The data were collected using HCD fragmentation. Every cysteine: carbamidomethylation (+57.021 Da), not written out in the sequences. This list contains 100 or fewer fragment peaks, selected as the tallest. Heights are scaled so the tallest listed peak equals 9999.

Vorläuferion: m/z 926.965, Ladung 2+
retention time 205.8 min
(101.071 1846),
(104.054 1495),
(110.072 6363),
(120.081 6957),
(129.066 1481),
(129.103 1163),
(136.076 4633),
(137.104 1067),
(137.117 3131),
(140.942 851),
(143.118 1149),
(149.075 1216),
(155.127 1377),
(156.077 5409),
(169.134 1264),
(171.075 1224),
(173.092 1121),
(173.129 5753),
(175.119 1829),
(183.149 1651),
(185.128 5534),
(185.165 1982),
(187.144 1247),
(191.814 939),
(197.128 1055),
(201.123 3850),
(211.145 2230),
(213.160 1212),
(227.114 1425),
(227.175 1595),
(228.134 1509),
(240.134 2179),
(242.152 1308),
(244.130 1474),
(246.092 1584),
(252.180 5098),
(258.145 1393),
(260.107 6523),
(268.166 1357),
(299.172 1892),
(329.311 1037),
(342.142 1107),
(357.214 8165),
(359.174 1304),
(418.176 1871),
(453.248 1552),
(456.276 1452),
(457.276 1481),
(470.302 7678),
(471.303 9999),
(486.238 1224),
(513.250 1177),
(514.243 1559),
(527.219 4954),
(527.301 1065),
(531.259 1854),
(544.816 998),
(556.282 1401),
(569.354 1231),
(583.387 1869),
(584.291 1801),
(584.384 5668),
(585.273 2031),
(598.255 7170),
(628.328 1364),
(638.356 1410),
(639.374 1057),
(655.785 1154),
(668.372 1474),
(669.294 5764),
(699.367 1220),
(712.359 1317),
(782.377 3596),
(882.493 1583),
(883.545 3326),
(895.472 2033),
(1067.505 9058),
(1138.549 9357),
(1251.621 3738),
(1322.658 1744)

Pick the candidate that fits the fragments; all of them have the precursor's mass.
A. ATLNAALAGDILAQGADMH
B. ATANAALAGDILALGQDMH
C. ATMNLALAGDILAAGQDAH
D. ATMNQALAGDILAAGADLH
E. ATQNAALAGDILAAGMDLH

C: ATMNLALAGDILAAGQDAH. Looking at matched b and y ions, we get 2 for A, 4 for B, 15 for C, 3 for D and 3 for E.

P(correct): 99%
Marked peaks: imm(Q) = 101.071, imm(M) = 104.054, imm(H) = 110.072, y1 = 156.077, b2 = 173.092, y2 = 227.114, LAG internal = 242.152, NLA internal = 299.172, y3 = 342.142, MNL internal = 359.174, b4 = 418.176, b5-H2O = 513.250, b5-NH3 = 514.243, y5 = 527.219, b5 = 531.259, b6-H2O = 584.291, b6-NH3 = 585.273, y6 = 598.255, y7 = 669.294, y8 = 782.377, y9 = 895.472, y11 = 1067.505, y12 = 1138.549, y13 = 1251.621, y14 = 1322.658